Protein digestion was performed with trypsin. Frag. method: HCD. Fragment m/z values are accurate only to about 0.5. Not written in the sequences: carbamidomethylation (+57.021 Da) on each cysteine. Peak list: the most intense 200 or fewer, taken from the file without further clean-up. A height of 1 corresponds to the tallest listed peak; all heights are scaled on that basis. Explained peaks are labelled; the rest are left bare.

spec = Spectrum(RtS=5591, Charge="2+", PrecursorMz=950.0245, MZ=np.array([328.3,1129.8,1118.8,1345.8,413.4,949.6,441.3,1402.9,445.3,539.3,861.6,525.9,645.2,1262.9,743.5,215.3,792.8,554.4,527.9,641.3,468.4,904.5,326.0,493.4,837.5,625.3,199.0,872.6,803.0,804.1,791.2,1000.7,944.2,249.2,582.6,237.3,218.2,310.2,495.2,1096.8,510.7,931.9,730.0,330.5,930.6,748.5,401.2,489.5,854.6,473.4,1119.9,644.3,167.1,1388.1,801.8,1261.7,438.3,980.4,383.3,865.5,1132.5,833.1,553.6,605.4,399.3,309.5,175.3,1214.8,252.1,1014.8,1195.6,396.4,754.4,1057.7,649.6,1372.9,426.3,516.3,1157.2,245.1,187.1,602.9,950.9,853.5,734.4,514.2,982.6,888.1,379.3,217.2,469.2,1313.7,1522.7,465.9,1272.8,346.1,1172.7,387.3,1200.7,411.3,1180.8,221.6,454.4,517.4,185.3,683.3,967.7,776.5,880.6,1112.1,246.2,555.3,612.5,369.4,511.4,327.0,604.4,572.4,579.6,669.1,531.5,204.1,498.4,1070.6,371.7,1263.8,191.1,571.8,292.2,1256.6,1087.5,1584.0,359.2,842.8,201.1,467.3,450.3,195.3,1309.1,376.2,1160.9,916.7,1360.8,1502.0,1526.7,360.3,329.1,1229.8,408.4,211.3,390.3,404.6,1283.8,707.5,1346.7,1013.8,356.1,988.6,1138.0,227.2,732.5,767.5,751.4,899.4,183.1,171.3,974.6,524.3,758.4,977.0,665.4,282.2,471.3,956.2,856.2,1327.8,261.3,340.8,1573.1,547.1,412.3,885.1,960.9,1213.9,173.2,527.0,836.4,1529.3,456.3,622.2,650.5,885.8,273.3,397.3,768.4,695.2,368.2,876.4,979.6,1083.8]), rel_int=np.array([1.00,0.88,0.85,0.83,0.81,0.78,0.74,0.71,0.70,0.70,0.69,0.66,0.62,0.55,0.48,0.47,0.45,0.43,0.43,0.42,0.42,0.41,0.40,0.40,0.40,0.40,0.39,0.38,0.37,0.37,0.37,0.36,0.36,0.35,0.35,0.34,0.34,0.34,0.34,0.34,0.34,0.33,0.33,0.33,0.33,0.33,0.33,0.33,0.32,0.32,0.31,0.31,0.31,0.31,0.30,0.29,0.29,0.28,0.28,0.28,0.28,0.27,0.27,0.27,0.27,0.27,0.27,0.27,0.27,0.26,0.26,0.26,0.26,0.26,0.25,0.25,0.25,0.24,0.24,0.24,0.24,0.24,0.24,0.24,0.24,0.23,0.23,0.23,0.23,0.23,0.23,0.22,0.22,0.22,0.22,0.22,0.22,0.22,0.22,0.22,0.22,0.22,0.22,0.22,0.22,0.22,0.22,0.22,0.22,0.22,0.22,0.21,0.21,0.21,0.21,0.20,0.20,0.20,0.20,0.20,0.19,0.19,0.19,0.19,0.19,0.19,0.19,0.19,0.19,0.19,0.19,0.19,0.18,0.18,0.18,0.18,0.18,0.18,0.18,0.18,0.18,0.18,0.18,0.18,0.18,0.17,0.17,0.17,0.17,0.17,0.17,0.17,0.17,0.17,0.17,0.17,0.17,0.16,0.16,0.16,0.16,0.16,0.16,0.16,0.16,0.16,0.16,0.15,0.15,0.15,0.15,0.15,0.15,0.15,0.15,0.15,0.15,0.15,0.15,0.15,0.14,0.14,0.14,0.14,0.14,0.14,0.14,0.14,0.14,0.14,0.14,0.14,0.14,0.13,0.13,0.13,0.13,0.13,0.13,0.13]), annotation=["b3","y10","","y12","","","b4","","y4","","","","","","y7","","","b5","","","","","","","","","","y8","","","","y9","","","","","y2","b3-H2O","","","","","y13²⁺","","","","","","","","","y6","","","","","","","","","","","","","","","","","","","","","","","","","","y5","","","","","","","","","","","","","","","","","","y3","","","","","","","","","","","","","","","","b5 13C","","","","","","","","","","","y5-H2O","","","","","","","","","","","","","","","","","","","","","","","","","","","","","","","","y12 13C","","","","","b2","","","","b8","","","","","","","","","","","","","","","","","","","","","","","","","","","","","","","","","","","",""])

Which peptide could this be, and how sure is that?
1. LLTLLDTEQEVQAVQAK (firm)

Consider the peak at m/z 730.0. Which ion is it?
The ion y13²⁺ accounts for m/z 730.0: the last 13 residues (LDTEQEVQAVQAK), charge 2+.